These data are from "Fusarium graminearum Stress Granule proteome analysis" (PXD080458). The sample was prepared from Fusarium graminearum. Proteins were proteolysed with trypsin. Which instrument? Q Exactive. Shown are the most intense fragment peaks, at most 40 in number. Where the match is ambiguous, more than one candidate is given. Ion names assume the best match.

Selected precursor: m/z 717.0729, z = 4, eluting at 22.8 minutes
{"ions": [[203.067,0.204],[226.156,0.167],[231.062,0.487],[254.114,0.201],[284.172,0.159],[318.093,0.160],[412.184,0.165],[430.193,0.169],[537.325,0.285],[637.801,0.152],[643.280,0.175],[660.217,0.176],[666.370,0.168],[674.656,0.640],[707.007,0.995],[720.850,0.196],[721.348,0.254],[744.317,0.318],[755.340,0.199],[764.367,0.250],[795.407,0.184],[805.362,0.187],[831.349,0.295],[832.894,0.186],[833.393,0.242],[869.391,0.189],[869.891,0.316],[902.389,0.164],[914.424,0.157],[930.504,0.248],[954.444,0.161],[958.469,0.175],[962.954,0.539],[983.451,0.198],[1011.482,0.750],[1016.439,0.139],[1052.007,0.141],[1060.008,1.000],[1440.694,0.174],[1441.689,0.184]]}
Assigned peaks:
a2	203.067
y2-H2O	226.156
b2	231.062
b3	318.093
internal-PSSSA	430.193
y4	537.325
y22(4+)	637.801
y5	666.370
y16(3+)	674.656
y17(3+)	707.007
y11(2+)	720.850
y11(2+) 13C	721.348
y12(2+)	764.367
y6	795.407
y13(2+)	832.894
y13(2+) 13C	833.393
y14(2+)	914.424
y15-NH3(2+)	954.444
y7	958.469
y15(2+)	962.954
y16(2+)	1011.482
y17(2+)	1060.008
y11	1440.694
y11 13C	1441.689
Possible identities:
1) DDSPSSSAPPPYHSPQEQYEEHRPK	confident, 99%
PTMs: none
Error: -0.4 ppm
Bond coverage: 13 of 24
Measured neutral mass: 2864.262 Da